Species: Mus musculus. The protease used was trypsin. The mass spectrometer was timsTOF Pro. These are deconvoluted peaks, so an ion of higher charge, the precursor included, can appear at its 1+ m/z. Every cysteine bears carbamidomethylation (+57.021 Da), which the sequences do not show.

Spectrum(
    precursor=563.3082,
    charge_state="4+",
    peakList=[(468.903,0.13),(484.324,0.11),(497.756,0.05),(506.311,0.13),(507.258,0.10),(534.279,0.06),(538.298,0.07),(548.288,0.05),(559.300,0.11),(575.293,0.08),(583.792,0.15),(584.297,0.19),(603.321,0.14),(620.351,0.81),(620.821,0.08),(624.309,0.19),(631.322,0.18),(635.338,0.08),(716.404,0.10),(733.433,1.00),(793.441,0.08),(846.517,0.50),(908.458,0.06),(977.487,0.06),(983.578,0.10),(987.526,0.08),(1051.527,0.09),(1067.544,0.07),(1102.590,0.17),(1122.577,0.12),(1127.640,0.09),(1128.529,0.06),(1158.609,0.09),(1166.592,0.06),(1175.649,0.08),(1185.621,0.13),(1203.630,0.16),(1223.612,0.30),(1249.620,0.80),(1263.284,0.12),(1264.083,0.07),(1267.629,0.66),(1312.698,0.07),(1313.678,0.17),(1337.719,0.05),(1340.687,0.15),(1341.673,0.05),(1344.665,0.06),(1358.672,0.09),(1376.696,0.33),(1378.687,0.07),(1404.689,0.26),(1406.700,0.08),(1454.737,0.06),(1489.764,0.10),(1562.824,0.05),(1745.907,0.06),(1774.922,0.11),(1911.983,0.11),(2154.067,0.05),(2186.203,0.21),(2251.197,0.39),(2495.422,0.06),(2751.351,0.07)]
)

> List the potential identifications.
RRPVM[Oxidation]SNHTATHILNFALR
Posterior probability: 0.99
Other contenders: none

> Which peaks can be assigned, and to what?
733.433 → y6
620.351 → y5
1249.620 → b11-18
1267.629 → b11
846.517 → y7
1376.696 → a12
1404.689 → b12
584.297 → b10(2+) iso1
631.322 → b16(3+)
1102.590 → b10-64
1203.630 → b11-64
1340.687 → b12-64
583.792 → b10(2+)
603.321 → y5-17
468.903 → b12(3+)
506.311 → y4
716.404 → y6-17
983.578 → y8
793.441 → b7-64
1166.592 → b10
977.487 → b8-17
497.756 → b8(2+)

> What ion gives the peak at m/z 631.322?
The ion b16(3+) gives the peak at m/z 631.322; it corresponds to the first 16 residues (RRPVMSNHTATHILNF), charge 3+.